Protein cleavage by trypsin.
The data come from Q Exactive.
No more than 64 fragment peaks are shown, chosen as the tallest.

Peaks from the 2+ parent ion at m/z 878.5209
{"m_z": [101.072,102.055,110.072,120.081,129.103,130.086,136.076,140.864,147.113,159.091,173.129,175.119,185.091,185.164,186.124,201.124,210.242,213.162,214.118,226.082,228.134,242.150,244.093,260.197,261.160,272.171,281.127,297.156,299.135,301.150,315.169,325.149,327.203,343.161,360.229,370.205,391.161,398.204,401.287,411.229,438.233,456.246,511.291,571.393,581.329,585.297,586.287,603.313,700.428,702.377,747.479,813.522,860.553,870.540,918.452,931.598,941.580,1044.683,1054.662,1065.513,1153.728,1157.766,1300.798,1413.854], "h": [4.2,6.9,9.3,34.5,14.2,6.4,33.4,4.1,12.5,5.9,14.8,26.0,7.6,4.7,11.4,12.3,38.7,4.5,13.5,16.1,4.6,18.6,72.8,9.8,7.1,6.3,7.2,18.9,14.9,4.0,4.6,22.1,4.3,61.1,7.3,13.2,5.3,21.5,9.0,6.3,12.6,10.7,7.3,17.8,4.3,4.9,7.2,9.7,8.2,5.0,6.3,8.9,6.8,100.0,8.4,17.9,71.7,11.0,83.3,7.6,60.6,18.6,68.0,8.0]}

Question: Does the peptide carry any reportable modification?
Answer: No reportable modification.

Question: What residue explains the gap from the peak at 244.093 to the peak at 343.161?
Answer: Taking the difference yields 99.068, in agreement with valine (V), residue mass 99.068.

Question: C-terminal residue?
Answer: That is arginine (R).

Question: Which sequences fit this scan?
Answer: {"ENVLFVLAGLEAVLLR": "high, 99%"}

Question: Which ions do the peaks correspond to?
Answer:
102.055  a1
120.081  immonium F
175.119  y1
185.164  internal VL-CO
186.124  internal NV-CO
213.162  internal VL
214.118  internal NV
226.082  b2-H2O
242.150  internal LAG
244.093  b2
261.160  internal LF
315.169  a3
325.149  b3-H2O
327.203  internal NVL
343.161  b3
360.229  internal VLF
401.287  y3
438.233  b4-H2O
456.246  b4
571.393  y5
586.287  b5-NH3
603.313  b5
700.428  y6
702.377  b6
813.522  y7
870.540  y8
941.580  y9
1054.662  y10
1153.728  y11
1300.798  y12

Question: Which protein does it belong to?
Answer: (S)-ureidoglycine--glyoxylate transaminase (pucG, O32148), residues 374 to 389.

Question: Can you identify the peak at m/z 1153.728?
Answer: m/z 1153.728 represents y11, namely the last 11 residues (VLAGLEAVLLR), charge 1+.

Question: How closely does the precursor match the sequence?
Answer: Theoretical m/z = 878.5220, thus error = -1.3 ppm.